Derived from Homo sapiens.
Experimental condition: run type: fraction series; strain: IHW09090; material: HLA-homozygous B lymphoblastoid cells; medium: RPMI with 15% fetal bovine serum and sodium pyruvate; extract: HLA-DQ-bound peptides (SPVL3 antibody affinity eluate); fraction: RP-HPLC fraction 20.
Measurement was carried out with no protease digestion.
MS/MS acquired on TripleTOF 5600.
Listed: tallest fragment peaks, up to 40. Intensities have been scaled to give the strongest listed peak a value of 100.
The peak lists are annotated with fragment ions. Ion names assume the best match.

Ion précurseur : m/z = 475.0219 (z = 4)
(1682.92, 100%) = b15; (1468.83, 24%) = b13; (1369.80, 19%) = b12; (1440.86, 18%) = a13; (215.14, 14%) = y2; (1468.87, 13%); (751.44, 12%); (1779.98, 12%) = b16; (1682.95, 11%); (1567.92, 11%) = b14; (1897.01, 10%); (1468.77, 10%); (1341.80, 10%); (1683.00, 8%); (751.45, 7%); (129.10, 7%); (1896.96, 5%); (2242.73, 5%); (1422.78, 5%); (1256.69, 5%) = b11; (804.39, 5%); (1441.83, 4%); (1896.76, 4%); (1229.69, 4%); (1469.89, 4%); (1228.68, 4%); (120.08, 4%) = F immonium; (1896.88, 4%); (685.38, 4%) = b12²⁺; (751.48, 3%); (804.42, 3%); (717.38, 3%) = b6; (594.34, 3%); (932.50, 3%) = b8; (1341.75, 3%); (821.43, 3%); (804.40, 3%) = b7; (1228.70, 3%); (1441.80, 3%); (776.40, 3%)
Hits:
1. LFRENGSKPRAIVVDPV (prob. 0.99)
Modifications: none
Molecular formula: C85H141N25O24
Calculated monoisotopic mass: 1896.0581 Da
Explained intensity: 59%
Bond coverage: 9 of 16
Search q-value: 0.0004
Organism: Homo sapiens
Precursor neutral mass: 1896.058 Da
Residues the ladder does not order: L1-G6, P9-A11